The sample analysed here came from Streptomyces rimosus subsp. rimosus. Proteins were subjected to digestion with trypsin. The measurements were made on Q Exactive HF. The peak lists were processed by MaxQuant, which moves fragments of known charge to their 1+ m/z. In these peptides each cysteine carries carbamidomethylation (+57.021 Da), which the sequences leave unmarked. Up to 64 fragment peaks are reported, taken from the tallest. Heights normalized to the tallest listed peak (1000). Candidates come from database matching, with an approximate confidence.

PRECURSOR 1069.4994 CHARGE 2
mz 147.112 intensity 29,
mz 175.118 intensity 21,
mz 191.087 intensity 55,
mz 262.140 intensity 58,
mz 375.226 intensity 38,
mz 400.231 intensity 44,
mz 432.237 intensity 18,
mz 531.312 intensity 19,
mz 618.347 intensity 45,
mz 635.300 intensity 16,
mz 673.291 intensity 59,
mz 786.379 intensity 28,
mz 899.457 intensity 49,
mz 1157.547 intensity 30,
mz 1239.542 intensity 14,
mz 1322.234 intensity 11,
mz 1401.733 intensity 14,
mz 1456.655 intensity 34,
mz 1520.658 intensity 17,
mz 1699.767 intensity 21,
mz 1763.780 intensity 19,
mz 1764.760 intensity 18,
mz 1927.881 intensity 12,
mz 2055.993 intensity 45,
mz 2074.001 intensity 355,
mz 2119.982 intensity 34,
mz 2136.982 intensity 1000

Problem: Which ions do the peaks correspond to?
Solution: y1 (147.11), y2 (262.14), y3 (375.23), y5 (531.31), y6 (618.35), b6 (673.29), b7 (786.38), b8 (899.46), b10 (1157.55), y11 (1239.54), b13-CH4SO (1456.66), b13 (1520.66), b16 (1763.78), b18-CH4SO (1927.88)

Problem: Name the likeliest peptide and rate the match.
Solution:
* TREGNDLIEEM[Oxidation]TDSGVIDK [0.99]

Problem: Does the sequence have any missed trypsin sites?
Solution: 1 found, after R2.

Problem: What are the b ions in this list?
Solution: b6, b7, b8, b10, b13 and b16.

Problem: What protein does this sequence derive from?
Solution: ATP synthase subunit beta (atpD, A0ABY3YZ45), residues 200 to 218.